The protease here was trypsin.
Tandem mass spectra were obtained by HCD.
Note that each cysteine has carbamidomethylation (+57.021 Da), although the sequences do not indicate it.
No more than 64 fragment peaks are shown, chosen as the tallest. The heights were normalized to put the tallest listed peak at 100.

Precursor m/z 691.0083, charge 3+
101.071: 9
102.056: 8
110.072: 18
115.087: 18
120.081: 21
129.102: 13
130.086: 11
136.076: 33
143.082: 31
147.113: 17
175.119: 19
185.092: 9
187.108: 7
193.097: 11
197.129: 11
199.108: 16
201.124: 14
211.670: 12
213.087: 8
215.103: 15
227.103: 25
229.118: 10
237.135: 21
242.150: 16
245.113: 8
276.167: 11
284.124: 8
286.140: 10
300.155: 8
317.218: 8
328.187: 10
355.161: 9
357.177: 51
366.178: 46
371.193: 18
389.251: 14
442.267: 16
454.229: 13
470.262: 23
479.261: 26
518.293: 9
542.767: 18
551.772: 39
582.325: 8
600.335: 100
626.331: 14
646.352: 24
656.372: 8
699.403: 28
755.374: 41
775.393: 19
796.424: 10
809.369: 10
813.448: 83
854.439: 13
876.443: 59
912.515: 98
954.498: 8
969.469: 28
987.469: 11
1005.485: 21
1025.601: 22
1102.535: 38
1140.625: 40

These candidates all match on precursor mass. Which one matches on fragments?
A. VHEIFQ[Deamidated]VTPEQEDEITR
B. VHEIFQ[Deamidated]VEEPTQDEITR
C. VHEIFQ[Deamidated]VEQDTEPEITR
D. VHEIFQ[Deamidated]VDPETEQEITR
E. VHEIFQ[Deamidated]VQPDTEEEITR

Answer: D

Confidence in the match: high, 99%
Labelled peaks: 101.071 [Imm-Q], 102.056 [Imm-E], 110.072 [Imm-H], 120.081 [Imm-F], 175.119 [y1], 237.135 [b2], 276.167 [y2], 366.178 [b3], 371.193 [internal QEI], 389.251 [y3], 479.261 [b4], 518.293 [y4], 542.767 [y9-H2O++], 551.772 [y9++], 626.331 [b5], 646.352 [y5], 755.374 [b6], 775.393 [y6], 854.439 [b7], 876.443 [y7], 969.469 [b8], 987.469 [y8-H2O], 1005.485 [y8], 1102.535 [y9]